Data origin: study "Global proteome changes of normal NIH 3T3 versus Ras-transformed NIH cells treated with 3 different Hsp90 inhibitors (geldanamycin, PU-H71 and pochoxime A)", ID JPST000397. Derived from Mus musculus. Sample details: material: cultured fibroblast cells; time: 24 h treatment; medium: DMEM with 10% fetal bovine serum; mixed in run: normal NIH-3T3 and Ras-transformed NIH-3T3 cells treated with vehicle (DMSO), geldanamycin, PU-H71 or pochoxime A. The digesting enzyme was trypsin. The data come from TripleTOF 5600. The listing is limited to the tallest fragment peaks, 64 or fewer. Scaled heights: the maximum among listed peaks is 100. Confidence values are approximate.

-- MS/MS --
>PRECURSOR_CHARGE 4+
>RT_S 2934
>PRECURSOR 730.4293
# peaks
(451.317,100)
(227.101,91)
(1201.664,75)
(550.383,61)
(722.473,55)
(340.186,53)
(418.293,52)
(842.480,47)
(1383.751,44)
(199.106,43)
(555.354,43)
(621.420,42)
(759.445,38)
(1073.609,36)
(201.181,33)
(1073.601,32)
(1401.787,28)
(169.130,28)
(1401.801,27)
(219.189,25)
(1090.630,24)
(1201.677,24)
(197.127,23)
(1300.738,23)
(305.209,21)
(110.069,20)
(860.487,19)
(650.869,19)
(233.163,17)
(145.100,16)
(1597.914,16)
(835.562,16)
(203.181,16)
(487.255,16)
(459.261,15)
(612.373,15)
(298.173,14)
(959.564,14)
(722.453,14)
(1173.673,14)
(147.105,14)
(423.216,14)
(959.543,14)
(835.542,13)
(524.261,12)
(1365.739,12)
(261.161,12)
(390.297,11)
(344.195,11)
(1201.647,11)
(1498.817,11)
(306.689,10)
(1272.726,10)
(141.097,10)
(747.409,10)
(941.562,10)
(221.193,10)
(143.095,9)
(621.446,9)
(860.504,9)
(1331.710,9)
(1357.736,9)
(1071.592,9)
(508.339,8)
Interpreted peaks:
  451.317 y1 +K[+304.2054]
  550.383 y2 +V
  621.420 y3 +A
  722.473 y4 +T
  835.562 y5 +L
  418.293 b1 +[+304.2054]-I
  555.354 b2 +H
  612.373 b3 +G
  306.689 b3++
  759.445 b4 +F
  860.487 b5 +T
  959.564 b6 +V
  1073.601 b7 +N
  1201.664 b8 +Q
  1300.738 b9 +V
  650.869 b9++
  1401.787 b10 +T
  1498.817 b11 +P
  1597.914 b12 +V
  1173.673 y19-H2O++
  842.480 b5-H2O
  941.562 b6-H2O
  1383.751 b10-H2O
  390.297 a1
  1272.726 a9
  197.127 internal PV
  199.106 internal TP
  227.101 internal PE
  233.163 internal LF-CO
  261.161 internal LF
  298.173 internal VTP
  340.186 internal PEL
  487.255 internal PELF
  110.069 imm. H
Sequence: [+304.2054]-IHGFTVNQVTPVPELFLTAVK[+304.2054] [very strong]
Modified residues: an iTRAQ 8-plex tag on the N-terminus and an iTRAQ 8-plex tag on K21 | Elemental formula: C123[13C]14H220N32[15N]2O35 | Theoretical neutral mass: 2917.6891 Da | Explained intensity: 70% | Protein match: Presequence protease, mitochondrial (Pitrm1, Q8K411) | Order not shown by the fragments: P13-F16